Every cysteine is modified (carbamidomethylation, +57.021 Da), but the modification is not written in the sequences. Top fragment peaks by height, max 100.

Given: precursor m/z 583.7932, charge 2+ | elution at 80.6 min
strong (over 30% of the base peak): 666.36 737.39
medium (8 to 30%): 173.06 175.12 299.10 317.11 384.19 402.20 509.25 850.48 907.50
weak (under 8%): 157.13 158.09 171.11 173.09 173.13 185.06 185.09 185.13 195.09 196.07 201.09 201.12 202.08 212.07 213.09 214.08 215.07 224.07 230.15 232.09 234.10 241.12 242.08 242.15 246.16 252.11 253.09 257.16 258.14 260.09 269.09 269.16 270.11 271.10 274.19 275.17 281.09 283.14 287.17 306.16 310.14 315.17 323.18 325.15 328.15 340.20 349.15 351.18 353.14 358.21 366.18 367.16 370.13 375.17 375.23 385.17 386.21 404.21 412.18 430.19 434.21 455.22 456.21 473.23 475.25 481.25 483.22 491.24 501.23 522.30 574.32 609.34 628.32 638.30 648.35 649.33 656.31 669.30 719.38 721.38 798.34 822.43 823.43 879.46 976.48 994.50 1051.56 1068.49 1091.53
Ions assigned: y1 +R = 175.12; y2 +V = 274.19; y3 +T = 375.23; y4 +F = 522.30; y5 +S = 609.34; y6 +G = 666.36; y7 +A = 737.39; y8 +I = 850.48; y9 +G = 907.50; y11 +GS = 1051.56; b2 +N[+0.9840]G = 173.06; b3 +S = 260.09; b4 +G = 317.11; b5 +I = 430.19; b6 +A = 501.23; y1-NH3 = 158.09; y2-NH3 = 257.16; y3-NH3 = 358.21; y6-H2O = 648.35; y6-NH3 = 649.33; y7-H2O = 719.38; b3-H2O = 242.08; b4-H2O = 299.10; b5-H2O = 412.18; b6-H2O = 483.22; a3 = 232.09; a5 = 402.20; a6 = 473.23; int(IA-CO) = 157.13; int(GI) = 171.11; int(TV-CO) = 173.13; int(IA) = 185.13; int(TV) = 201.12; int(GSG) = 202.08; int(GIA) = 242.15; int(SGI) = 258.14; int(GSGI) = 315.17
Suggested sequence: N[+0.9840]GSGIAGSFTVR
Probability: 99%
PTMs: deamidation on N1; Elemental formula: C49H79N15O18; Monoisotopic mass: 1165.5728 Da; Error: -0.8 ppm; Bonds covered: 11 of 11; From protein: Large ribosomal subunit protein bL19 (rplS, Q5LNE8); Position in protein: 54-65; Species: Ruegeria pomeroyi; Neutral mass: 1165.572 Da

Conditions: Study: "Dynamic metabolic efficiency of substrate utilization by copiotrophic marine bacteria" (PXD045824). Species in the dataset: Alteromonas macleodii and Ruegeria pomeroyi DSS-3. Digestion was done with trypsin. Instrument: Orbitrap Fusion.